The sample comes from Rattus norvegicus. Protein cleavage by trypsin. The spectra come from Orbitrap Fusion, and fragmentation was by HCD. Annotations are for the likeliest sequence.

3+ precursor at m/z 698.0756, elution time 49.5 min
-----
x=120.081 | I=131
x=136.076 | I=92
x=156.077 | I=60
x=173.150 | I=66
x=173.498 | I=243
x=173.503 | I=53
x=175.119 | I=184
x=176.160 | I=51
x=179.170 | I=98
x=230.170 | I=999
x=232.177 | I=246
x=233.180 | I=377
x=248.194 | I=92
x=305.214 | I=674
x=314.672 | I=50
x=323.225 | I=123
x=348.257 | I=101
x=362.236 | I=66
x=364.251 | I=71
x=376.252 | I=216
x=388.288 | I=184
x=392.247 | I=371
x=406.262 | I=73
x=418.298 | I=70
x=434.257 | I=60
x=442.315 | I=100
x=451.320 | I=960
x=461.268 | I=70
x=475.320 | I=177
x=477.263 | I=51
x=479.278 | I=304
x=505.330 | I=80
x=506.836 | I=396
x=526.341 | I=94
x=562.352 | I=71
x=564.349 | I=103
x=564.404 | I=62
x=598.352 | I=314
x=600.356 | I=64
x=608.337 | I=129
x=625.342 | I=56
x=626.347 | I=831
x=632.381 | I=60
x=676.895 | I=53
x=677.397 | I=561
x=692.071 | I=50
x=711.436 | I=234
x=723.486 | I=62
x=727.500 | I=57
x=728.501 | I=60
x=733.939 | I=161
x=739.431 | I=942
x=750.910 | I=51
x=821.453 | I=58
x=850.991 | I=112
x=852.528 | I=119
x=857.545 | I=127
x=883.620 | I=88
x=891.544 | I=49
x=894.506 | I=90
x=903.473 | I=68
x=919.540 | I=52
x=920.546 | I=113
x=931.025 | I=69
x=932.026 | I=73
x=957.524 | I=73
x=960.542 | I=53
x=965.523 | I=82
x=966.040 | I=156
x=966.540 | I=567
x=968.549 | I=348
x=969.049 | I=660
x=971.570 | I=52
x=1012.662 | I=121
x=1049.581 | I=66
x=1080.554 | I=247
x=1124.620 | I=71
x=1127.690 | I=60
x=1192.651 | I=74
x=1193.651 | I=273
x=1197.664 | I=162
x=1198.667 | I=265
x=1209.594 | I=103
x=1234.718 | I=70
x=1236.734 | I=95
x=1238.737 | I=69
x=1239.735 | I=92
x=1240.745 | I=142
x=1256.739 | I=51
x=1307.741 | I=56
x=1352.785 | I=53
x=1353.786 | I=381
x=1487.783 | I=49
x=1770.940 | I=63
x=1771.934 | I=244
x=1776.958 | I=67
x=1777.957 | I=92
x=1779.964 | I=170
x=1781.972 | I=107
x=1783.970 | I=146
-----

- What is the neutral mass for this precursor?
  Neutral mass: 2091.205 Da; formula: (m/z − 1.00728) × 3.

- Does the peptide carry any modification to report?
  Yes, namely a TMTpro tag on the N-terminus, a TMTpro tag on K9 and a TMTpro tag on K10.

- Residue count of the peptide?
  The peptide has 10 residues.

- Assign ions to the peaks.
  451.320: y1 +K(tmtpro)
883.620: y2 +K(tmtpro)
442.315: y2(2+)
1012.662: y3 +E
506.836: y3(2+)
1127.690: y4 +D
564.349: y4(2+)
1256.739: y5 +E
1353.786: y6 +P
677.397: y6(2+)
733.939: y7(2+) +L
850.991: y9(2+) +SF
392.247: b1 +(tmtpro)-S
479.278: b2 +S
626.347: b3 +F
739.431: b4 +L
965.523: b6 +PE
1080.554: b7 +D
1209.594: b8 +E
821.453: b9(2+) +K(tmtpro)
461.268: b2-18
608.337: b3-18
364.251: a1
598.352: a3
711.436: a4
692.071: p-18(3+)
903.473: int(PEDEK(tmtpro))
120.081: F immonium
305.214: whole tag

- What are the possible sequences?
  (tmtpro)-SSFLPEDEK(tmtpro)K(tmtpro)
Probability: 99%

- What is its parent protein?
  Adenosine deaminase (Ada, Q920P6), residues 332 to 341.